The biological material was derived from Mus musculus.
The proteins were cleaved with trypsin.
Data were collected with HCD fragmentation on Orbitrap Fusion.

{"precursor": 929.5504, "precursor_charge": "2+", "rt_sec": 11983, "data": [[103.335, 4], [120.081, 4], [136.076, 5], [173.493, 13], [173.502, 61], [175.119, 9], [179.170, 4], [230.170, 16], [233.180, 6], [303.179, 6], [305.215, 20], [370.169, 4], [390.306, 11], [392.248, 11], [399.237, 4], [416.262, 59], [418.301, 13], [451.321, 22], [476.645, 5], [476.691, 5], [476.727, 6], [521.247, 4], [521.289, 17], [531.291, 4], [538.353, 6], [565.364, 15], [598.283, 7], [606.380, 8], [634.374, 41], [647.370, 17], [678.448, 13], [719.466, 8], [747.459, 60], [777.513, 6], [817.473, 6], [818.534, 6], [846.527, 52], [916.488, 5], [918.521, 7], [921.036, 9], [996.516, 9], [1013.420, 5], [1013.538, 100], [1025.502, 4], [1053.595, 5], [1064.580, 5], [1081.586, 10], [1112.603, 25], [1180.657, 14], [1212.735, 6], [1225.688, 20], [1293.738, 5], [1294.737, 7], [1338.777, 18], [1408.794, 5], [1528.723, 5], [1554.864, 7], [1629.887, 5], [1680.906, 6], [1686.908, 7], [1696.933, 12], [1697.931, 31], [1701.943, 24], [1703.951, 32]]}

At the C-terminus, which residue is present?
K, lysine.

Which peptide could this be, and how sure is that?
[+304.2071]-LGGDLGTYVINK[+304.2071]
Posterior probability: 99%

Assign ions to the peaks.
ion	m/z
y1	451.321
y2	565.364
y3	678.448
y4	777.513
b1	418.301
b4	647.370
b6	817.473
b7	918.521
b8	1081.586
b9	1180.657
b10	1293.738
a1	390.306
a8	1053.595
precursor-NH3²⁺	921.036
immonium Y	136.076
tag ion	305.215
b10 13C	1294.737
Another precursor seems to contribute: [+304.2071]-SELLVPGSQLDLGAR, 2+, precursor 930.03. Ions: y1 175.119, y3 303.179, y4 416.262, b2 521.289, y5 531.291, b3 634.374, b4 747.459, b5 846.527, y9 916.488, y10 1013.538, y11 1112.603, y12 1225.688, y13 1338.777